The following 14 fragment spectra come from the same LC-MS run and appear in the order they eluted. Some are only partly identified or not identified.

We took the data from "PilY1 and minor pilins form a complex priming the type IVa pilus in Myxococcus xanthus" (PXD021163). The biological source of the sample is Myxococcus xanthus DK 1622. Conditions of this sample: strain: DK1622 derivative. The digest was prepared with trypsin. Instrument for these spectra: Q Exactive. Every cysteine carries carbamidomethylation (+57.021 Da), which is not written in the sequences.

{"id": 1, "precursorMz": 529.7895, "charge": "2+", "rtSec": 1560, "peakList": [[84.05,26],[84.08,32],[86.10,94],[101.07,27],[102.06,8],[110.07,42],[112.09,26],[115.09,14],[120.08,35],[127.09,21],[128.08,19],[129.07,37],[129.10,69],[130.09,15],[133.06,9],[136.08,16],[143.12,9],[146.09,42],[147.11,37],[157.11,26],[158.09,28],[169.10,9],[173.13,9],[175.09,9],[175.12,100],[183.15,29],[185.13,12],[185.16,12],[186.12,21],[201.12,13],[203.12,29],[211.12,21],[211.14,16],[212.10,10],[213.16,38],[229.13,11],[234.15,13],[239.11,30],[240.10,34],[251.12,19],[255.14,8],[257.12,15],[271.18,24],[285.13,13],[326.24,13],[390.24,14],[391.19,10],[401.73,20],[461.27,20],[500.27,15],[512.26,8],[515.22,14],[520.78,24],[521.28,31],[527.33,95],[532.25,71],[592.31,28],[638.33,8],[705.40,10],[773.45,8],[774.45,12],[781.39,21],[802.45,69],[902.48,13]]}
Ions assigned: imm. L/I 86.10, y8+ 802.45, y1-H2O+ 129.10, y1+ 147.11, b2-NH3+ 240.10, imm. K-NH3 84.08, precursor-NH3++ 521.28, b2-H2O+ 239.11, y6+ 592.31, a1+ 101.07, imm. Q-NH3 84.05, precursor-H2O++ 520.78, y8++ 401.73, y5+ 461.27, y1-NH3+ 130.09, b2+ 257.12, y4+ 390.24, a2+ 229.13, y7+ 705.40
Best candidate: QQPLMAGSVK
How sure: 90%
Other contenders: none
Formula: C45H79N13O14S | Monoisotopic mass: 1057.5590 Da | Observed mass: 1057.564 Da

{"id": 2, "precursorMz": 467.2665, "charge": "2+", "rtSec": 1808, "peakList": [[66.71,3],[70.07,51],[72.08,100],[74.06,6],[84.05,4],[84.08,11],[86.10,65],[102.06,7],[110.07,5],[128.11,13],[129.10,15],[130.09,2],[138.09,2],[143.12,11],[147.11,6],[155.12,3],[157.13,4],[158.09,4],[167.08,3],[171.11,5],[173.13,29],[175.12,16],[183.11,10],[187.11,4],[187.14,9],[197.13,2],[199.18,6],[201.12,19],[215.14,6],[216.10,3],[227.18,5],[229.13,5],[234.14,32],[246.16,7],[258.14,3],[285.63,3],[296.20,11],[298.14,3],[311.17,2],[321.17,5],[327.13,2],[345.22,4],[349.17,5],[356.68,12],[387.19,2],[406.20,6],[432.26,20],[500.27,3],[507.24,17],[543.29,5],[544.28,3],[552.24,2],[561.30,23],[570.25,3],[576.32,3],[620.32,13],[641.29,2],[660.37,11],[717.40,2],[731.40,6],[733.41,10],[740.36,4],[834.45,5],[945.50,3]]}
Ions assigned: imm. V 72.08, imm. L/I 86.10, a2+ 173.13, b2+ 201.12, y1+ 175.12, y5+ 620.32, b3-H2O+ 296.20, imm. K-NH3 84.08, y6+ 733.41, b2-H2O+ 183.11, TI-CO internal 187.14, TI internal 215.14, imm. T 74.06, y7+ 834.45, y1-NH3+ 158.09, b5+ 500.27, TI-H2O internal 197.13
Best candidate: VTIDAMKR
How sure: 70%
Other contenders: none
Observed mass: 932.518 Da

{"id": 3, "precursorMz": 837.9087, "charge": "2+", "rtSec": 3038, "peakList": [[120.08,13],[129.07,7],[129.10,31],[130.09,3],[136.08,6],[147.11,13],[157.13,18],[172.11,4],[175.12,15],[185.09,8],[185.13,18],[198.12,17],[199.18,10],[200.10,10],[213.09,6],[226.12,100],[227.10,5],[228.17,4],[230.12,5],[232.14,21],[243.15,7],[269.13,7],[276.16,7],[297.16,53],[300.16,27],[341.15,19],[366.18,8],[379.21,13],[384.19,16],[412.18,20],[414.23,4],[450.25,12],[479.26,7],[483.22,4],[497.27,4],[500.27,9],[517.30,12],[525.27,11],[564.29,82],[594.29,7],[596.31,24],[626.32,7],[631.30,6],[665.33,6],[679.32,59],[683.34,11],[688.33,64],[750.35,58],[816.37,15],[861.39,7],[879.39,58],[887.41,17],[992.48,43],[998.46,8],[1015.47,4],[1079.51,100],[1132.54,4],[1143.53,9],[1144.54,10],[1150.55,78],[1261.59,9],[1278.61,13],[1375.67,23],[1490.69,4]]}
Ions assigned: nothing assigned
Best candidate: unassigned
Observed mass: 1673.803 Da

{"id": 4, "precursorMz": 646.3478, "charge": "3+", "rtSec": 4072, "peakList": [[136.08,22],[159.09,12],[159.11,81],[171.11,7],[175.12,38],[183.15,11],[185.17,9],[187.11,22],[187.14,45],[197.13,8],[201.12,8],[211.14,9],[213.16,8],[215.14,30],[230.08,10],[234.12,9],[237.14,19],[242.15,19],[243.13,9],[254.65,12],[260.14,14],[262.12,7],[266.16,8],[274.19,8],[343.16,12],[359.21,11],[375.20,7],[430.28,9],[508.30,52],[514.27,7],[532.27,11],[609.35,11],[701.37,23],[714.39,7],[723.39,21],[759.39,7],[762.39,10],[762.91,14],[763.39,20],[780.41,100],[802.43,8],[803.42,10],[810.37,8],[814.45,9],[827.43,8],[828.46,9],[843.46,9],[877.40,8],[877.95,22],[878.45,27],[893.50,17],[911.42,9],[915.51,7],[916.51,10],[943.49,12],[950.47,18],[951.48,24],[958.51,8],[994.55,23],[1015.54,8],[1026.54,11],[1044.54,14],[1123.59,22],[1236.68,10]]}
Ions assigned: nothing assigned
Best candidate: no confident match
Observed mass: 1936.022 Da

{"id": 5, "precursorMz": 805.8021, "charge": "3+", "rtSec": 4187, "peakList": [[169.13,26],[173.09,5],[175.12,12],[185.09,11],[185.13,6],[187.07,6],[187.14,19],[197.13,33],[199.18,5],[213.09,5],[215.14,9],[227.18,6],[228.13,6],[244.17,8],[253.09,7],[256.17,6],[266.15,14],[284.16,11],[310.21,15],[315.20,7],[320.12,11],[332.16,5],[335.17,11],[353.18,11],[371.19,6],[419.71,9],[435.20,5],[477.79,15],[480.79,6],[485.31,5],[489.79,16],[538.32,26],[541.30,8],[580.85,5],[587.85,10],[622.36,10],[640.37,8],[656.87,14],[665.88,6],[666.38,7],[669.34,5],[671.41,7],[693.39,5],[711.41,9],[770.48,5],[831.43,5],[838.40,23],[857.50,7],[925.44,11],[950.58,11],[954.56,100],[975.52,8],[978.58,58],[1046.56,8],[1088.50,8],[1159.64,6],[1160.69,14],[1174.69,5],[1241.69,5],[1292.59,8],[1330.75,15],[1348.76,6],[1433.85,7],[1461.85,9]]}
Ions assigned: nothing assigned
Best candidate: not identified
Observed mass: 2414.384 Da

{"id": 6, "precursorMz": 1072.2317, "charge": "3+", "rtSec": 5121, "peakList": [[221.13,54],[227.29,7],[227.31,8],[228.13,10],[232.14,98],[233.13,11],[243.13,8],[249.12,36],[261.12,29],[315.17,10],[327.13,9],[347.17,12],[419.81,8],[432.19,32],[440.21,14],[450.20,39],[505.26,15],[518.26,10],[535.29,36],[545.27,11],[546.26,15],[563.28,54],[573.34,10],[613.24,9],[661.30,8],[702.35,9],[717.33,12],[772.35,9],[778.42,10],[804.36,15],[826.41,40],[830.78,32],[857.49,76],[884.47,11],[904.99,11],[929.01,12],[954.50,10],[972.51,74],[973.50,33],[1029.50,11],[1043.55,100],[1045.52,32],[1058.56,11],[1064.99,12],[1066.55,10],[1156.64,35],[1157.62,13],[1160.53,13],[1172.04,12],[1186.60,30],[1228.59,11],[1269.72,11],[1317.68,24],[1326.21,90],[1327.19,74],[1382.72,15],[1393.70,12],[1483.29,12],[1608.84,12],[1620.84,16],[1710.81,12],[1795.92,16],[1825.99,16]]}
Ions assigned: nothing assigned
Best candidate: none found
Observed mass: 3213.673 Da

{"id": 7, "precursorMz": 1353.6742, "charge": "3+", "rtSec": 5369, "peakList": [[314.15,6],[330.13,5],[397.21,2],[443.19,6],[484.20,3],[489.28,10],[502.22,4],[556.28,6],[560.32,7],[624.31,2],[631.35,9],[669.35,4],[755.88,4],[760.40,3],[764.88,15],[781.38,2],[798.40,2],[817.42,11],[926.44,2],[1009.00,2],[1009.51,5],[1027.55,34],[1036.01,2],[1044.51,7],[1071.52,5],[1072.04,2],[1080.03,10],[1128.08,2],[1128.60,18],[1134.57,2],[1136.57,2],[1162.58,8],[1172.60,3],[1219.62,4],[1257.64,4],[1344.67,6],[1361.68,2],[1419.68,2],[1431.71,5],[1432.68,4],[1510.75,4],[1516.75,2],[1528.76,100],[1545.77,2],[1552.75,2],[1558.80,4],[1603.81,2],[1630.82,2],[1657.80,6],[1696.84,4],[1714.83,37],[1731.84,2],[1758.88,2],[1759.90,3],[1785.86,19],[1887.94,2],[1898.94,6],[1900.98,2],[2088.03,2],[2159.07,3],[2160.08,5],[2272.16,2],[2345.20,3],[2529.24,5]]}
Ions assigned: nothing assigned
Best candidate: none found
Observed mass: 4058.001 Da

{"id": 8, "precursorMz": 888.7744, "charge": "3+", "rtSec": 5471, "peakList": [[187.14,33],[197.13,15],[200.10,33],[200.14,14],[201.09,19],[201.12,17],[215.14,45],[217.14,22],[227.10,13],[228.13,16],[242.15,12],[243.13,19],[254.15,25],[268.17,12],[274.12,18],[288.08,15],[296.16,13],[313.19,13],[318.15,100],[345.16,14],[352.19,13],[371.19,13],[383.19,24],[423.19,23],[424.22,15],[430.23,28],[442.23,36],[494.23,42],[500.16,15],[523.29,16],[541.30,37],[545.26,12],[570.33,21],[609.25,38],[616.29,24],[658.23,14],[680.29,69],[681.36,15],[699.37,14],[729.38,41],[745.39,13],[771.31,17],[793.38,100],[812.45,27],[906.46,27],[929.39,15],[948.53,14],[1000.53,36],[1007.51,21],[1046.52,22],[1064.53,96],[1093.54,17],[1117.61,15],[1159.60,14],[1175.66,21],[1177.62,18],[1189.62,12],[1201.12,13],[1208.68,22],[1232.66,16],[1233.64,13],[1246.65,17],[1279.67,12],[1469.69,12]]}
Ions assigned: nothing assigned
Best candidate: no confident match
Observed mass: 2663.301 Da

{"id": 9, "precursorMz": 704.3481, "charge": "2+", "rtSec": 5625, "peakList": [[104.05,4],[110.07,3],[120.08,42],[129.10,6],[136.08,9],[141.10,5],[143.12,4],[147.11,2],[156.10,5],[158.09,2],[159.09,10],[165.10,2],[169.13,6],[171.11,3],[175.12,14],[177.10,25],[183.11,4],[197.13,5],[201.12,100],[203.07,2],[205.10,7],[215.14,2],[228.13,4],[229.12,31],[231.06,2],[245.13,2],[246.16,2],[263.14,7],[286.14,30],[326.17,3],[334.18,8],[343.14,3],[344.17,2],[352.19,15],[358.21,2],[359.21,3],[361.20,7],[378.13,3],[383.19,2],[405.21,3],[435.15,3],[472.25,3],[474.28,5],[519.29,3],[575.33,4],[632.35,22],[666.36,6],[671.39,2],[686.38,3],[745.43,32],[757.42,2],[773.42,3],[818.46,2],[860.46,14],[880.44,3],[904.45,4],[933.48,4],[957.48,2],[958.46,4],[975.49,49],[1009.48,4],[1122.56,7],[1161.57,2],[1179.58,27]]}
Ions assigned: b3+ 286.14, y1+ 175.12, y9+ 1122.56, imm. M 104.05, a2+ 143.12, b2+ 171.11, y1-NH3+ 158.09, y2+ 246.16, b7+ 757.42
Best candidate: GLDSKQKEEM[+15.9949]AR
How sure: 35%
Other contenders: none
Observed mass: 1406.682 Da

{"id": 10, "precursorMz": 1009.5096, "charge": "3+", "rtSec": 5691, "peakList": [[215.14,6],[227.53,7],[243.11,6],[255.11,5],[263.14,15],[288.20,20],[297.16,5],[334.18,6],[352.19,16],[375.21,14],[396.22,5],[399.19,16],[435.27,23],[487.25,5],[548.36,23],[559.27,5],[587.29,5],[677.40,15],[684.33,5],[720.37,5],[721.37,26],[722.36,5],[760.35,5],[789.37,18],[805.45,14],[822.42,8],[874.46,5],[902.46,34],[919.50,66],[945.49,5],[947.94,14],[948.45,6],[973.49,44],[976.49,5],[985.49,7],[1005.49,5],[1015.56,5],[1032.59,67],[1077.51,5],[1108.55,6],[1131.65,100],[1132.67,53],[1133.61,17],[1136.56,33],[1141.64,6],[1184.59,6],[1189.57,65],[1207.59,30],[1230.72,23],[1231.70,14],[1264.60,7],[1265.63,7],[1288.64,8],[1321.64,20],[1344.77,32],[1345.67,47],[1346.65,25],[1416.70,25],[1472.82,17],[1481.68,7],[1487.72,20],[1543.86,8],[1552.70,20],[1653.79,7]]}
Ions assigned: nothing assigned
Best candidate: none found
Observed mass: 3025.507 Da

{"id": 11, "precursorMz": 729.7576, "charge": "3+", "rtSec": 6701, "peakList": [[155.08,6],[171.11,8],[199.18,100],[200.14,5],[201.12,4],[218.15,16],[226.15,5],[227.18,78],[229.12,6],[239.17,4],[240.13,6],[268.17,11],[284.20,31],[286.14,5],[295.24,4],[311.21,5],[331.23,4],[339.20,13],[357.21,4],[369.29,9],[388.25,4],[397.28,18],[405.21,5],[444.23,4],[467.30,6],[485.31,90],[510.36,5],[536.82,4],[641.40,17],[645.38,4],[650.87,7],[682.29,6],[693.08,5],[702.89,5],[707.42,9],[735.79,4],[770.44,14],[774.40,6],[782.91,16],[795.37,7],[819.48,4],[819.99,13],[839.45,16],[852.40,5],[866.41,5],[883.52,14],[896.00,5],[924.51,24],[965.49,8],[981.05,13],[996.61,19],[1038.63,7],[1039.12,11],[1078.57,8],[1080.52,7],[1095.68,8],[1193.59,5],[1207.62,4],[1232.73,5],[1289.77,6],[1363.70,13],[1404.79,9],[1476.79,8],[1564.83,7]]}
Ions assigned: nothing assigned
Best candidate: none found
Observed mass: 2186.251 Da

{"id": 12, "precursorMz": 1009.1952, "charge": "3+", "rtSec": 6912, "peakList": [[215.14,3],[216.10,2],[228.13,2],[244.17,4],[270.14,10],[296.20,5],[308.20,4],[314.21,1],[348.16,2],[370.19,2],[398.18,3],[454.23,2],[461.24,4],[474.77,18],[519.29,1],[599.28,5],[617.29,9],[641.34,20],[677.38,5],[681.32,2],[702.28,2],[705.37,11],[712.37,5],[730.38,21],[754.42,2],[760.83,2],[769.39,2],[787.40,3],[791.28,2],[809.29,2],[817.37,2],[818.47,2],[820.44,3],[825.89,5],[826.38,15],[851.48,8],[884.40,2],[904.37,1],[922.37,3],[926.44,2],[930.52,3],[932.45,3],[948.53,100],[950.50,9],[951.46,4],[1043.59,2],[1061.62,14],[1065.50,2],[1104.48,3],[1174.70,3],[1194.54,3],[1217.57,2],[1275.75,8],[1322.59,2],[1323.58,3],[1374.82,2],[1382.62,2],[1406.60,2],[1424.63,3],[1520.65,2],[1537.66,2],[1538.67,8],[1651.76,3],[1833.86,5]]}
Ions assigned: nothing assigned
Best candidate: unassigned
Observed mass: 3024.564 Da

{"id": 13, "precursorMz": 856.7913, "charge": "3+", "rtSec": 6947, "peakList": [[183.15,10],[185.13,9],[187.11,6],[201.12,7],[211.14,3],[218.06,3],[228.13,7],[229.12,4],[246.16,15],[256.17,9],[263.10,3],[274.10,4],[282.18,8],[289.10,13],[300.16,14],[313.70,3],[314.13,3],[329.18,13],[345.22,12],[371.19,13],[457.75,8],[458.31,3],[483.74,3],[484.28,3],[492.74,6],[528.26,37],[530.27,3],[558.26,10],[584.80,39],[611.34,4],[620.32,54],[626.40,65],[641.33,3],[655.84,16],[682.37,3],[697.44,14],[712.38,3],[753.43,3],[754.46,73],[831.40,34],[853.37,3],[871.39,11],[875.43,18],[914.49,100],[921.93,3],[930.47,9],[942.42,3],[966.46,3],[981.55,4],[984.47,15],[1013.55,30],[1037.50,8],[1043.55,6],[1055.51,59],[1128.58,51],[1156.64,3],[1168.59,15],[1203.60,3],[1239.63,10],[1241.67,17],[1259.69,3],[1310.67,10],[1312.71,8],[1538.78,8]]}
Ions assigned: nothing assigned
Best candidate: no peptide assigned
Observed mass: 2567.352 Da

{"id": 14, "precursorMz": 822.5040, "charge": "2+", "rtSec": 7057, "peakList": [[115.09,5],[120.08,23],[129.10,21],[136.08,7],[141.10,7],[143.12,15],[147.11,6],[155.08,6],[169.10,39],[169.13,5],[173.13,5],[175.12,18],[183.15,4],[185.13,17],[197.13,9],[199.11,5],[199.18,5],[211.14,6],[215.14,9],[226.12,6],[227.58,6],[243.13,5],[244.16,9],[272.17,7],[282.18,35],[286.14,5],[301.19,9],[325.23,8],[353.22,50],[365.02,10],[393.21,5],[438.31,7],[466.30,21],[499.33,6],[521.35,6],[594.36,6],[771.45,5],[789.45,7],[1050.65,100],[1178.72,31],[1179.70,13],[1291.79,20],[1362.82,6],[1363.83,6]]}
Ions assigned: y9+ 1050.65, b4+ 353.22, b2+ 169.10, b3+ 282.18, y10+ 1178.72, b5+ 466.30, y11+ 1291.79, y1+ 175.12, AL internal 185.13, a4+ 325.23, y2+ 272.17, a5+ 438.31, a2+ 141.10, b6+ 594.36, QP internal 226.12, PL internal 211.14, y12+ iso1 1363.83, y12+ 1362.82, PL-CO internal 183.15
Best candidate: PALALQPLGVWLIPR
How sure: 90%
Other contenders: none
Formula: C80H130N20O17 | Monoisotopic mass: 1642.9923 Da | Observed mass: 1642.993 Da